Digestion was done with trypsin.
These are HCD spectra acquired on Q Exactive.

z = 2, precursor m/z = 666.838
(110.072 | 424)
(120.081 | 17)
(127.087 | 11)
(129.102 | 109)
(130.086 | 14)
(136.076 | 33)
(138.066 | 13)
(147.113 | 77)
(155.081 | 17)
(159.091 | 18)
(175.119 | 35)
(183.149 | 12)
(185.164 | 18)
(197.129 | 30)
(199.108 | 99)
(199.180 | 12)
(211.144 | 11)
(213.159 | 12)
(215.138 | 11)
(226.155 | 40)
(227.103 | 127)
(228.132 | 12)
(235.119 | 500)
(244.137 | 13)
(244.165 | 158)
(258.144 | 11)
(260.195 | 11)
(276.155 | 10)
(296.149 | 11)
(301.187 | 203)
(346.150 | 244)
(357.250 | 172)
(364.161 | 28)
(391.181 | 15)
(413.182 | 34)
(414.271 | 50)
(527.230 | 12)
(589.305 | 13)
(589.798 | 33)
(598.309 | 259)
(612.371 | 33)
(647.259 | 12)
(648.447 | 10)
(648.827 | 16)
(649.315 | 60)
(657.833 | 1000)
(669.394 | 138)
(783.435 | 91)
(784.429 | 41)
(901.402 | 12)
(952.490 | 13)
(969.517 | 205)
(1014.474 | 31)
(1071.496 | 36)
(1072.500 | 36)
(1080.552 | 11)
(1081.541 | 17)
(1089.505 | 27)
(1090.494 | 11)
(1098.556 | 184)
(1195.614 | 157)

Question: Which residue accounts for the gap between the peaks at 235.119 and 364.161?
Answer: The gap amounts to 129.042; the matching residue is glutamate (E) at residue mass 129.043.

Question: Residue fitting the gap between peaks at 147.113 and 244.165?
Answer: The step is 97.052; proline (P) has residue mass 97.053 and matches it.

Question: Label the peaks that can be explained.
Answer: y1 147.11 | y2 244.17 | y3 301.19 | y4 414.27 | y6 612.37 | y7 669.39 | y8 783.44 | y9 969.52 | y10 1098.56 | y11 1195.61 | y11^2 598.31 | b2 235.12 | b3 364.16 | b10 1089.51 | y1-H2O 129.10 | y1-NH3 130.09 | y2-H2O 226.16 | y9-NH3 952.49 | y10-H2O 1080.55 | y10-NH3 1081.54 | y11-H2O^2 589.31 | y11-NH3^2 589.80 | b3-H2O 346.15 | b5-NH3 647.26 | b8-H2O 901.40 | b9-H2O 1014.47 | b10-H2O 1071.50 | precursor-H2O^2 657.83 | internal GP-CO 127.09 | internal GP 155.08 | internal TL-H2O 197.13 | internal PT 199.11 | internal TL 215.14 | internal PE 227.10 | internal PEW 413.18 | H immonium 110.07 | W immonium 159.09 | b10-H2O+i 1072.50

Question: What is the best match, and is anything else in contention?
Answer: HPEWNGPTLGPK
Certainty: 99%

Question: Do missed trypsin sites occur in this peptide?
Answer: Zero.

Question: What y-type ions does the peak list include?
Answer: y1, y2, y3, y4, y6, y7, y8, y9, y10 and y11.

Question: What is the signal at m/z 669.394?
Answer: Peak at m/z 669.394, assigned y7: the last 7 residues (GPTLGPK), charge 1+.

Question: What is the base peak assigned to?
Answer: That's precursor-H2O^2 at m/z 657.833, in other words the whole peptide after loss of water.